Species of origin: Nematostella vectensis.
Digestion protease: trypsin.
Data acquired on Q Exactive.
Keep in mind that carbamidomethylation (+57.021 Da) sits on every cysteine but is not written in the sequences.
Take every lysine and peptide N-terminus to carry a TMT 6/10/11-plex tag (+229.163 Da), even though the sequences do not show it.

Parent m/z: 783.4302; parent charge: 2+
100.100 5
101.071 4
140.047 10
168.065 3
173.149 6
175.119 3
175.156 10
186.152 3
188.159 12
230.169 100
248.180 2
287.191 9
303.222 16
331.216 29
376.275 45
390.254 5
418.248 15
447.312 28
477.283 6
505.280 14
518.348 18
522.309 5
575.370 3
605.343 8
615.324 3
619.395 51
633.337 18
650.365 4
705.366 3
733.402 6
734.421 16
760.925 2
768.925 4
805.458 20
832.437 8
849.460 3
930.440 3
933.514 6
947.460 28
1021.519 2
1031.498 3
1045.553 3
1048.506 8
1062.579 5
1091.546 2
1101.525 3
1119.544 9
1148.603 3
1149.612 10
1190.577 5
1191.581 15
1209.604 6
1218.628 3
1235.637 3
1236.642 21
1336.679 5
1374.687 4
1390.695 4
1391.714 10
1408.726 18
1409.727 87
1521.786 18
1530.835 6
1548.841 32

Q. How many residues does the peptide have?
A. Peptide length = 11 residues.

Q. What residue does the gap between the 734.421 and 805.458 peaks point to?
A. gap=71.037; residue=alanine (A); residue mass=71.037

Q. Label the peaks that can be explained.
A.
* 376.28 = y1
* 447.31 = y2
* 518.35 = y3
* 619.40 = y4
* 734.42 = y5
* 805.46 = y6
* 933.51 = y7
* 1148.60 = y9
* 1235.64 = y10
* 331.22 = b1
* 418.25 = b2
* 505.28 = b3
* 633.34 = b4
* 832.44 = b6
* 947.46 = b7
* 1048.51 = b8
* 1119.54 = b9
* 1190.58 = b10
* 615.32 = b4-H2O
* 930.44 = b7-NH3
* 1101.53 = b9-H2O
* 303.22 = a1
* 390.25 = a2
* 477.28 = a3
* 605.34 = a4
* 1091.55 = a9
* 101.07 = imm(Q)
* 230.17 = tag ion

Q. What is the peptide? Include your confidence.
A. TSSQQADTAAK, 0.99

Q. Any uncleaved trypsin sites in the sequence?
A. It has none.

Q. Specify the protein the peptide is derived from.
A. Alpha actinin (NEMVEDRAFT_v1g206855, A7S4X0), residues 246 to 256.

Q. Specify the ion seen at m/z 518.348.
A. The ion y3 accounts for m/z 518.348: the last 3 residues (AAK), charge 1+.

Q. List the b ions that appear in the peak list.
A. b1, b2, b3, b4, b6, b7, b8, b9 and b10.